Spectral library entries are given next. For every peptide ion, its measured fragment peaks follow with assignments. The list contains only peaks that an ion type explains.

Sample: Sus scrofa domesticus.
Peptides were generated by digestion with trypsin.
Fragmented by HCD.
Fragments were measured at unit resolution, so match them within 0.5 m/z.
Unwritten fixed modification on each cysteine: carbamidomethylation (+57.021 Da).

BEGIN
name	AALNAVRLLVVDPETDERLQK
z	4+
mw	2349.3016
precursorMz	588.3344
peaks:
(143.12 21) [b2],(147.15 9) [y1],(228.10 10) [a3],(558.36 100) [y9++],(615.67 11) [y10++],(637.60 18) [y16+++],(661.12 15) [y17+++],(665.56 14) [y11++]
(673.32 9) [y5],(699.50 51) [y18+++],(714.93 10) [y12++],(736.88 73) [y19+++],(809.47 9) [b8],(889.48 19) [y7],(890.49 11) [y7 isotope],(1018.43 10) [y8]
(1093.69 20) [b20-H2O++],(1115.56 24) [y9],(1116.58 18) [y9 isotope]
END
Estimated probability: 99%

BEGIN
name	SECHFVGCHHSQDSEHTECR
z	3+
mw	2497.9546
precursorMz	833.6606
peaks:
(175.13 22) [y1],(335.16 46) [y2],(464.17 28) [y3],(486.11 24) [a4],(514.28 50) [b4],(565.21 21) [y4],(661.27 47) [b5],(662.36 23) [b5 isotope]
(684.55 24) [y11-H2O++],(693.51 52) [y11++],(702.34 64) [y5],(760.32 40) [b6],(761.81 82) [y12++],(791.47 34) [b13++],(817.51 26) [b7],(827.98 73) [precursor-H2O+++]
(870.53 63) [y14++],(911.08 22) [y15-H2O++],(918.36 64) [y7],(919.84 97) [y15++],(993.43 100) [y16++],(1033.30 32) [y8],(1062.10 51) [y17++],(1114.35 33) [b9]
(1161.48 25) [y9],(1248.58 69) [y10],(1249.53 33) [y10 isotope]
END
Estimated probability: 99%

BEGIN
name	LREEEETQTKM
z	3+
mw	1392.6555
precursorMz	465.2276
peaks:
(150.09 28) [y1],(253.21 38) [b2-NH3],(270.21 26) [b2],(278.15 38) [y2],(371.26 18) [a3],(379.23 49) [y3],(399.23 24) [b3],(489.25 25) [y4-H2O or y8-H2O++]
(500.31 30) [a4],(507.25 22) [y4],(528.22 79) [b4],(529.22 30) [b4 isotope],(608.29 38) [y5],(609.30 19) [y5 isotope],(622.84 20) [b10++],(657.30 100) [b5]
(658.29 43) [b5 isotope],(786.34 58) [b6],(787.35 31) [b6 isotope]
END
Estimated probability: 99%

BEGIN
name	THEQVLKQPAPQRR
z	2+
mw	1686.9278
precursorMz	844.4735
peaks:
(175.14 40) [y1],(239.10 16) [b2],(368.25 10) [b3],(496.28 12) [b4],(595.32 12) [b5],(660.97 27) [y11++],(708.39 11) [b6],(724.53 22) [y6]
(835.79 100) [precursor-H2O++],(836.52 28) [b7],(837.71 7) [b7 isotope],(963.60 7) [y8-NH3],(964.63 10) [b8],(980.61 7) [y8],(1093.76 12) [y9]
END
Estimated probability: 99%

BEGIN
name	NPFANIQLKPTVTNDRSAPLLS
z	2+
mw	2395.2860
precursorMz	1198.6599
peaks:
(212.13 14) [b2],(341.35 14) [b3-H2O],(342.09 19) [b3-NH3],(359.28 19) [b3],(429.31 19) [y4],(527.25 20) [b5-NH3],(544.15 23) [b5],(640.30 18) [b6-NH3]
(785.39 20) [b7],(898.35 25) [b8],(972.56 13) [y9],(1146.57 37) [b21++],(1189.98 28) [precursor-H2O++],(1370.78 100) [y13],(1371.86 75) [y13 isotope]
END
Estimated probability: 99%